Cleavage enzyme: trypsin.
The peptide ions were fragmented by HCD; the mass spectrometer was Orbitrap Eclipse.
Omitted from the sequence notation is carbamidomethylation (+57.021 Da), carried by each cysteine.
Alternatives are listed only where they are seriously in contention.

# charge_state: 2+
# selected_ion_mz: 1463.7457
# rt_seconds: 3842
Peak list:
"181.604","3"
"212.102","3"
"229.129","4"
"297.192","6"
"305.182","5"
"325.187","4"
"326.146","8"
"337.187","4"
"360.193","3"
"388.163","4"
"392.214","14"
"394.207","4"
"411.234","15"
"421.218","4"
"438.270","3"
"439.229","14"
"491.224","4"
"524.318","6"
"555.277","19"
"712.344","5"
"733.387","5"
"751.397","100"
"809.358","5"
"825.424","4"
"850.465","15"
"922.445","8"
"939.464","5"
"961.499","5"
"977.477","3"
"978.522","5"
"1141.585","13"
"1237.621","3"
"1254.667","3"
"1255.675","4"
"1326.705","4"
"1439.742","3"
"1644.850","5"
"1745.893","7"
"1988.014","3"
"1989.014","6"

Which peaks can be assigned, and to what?
y3 +GTK 305.182 | y4 +S 392.214 | y5 +Y 555.277 | y7 +PV 751.397 | y8 +V 850.465 | y9 +Q 978.522 | y10 +Y 1141.585 | y11 +I 1254.667 | y13 +NA 1439.742 | y19 1988.014 | b3 +GGP 212.102 | b5 +GG 326.146 | b6 +I 439.229 | b8 +IC 712.344 | b10 +NI 939.464 | y7-18 733.387 | y9-17 961.499 | b6-18 421.218 | b9-17 809.358 | b10-17 922.445 | a6 411.234 | int(QVP) 325.187 | int(PVY) 360.193 | int(ICN) 388.163 | int(PGGII) 438.270 | y11+i 1255.675 | y19+i 1989.014

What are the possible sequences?
GGPGGIICNIGSVTGFNAIYQVPVYSGTK
Confidence: 99%
Alternatives: none in contention

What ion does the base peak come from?
Ion y7 is the peak at m/z 751.397: the last 7 residues (PVYSGTK), charge 1+.

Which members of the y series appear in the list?
y3, y4, y5, y7, y8, y9, y10, y11, y13 and y19.

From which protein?
Alcohol dehydrogenase (Adh, P00334), residues 129 to 157; number of other genes with the same peptide: 1.

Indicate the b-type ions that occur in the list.
b3, b5, b6, b8 and b10.